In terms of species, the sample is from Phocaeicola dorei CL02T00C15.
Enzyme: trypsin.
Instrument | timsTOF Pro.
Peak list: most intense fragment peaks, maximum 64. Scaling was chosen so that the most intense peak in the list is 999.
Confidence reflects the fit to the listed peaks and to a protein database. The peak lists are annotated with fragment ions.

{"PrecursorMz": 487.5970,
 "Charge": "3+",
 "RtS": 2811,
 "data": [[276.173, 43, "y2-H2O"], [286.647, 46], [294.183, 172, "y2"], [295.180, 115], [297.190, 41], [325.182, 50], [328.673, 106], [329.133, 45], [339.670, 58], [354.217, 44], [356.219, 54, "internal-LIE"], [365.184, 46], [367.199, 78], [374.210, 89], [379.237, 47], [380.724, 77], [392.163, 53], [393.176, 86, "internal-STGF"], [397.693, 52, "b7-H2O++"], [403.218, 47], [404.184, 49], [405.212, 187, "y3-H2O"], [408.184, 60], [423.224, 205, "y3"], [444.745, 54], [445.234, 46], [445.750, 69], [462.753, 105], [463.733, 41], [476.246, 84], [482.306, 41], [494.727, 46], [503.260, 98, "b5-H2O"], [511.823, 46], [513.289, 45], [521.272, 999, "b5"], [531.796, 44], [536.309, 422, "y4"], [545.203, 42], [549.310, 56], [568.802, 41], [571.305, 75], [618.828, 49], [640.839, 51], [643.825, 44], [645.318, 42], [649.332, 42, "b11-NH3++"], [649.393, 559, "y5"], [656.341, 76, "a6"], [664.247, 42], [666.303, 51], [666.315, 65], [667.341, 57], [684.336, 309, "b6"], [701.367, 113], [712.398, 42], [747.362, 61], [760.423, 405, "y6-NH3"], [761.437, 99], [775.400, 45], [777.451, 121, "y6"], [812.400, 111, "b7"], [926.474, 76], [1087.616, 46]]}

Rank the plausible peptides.
* KSTGFYQLIEFK, 0.99

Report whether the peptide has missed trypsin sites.
Cleavage did not occur after K1; the total is 1.

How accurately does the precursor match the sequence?
Computed m/z 487.5976, giving -1.3 ppm error.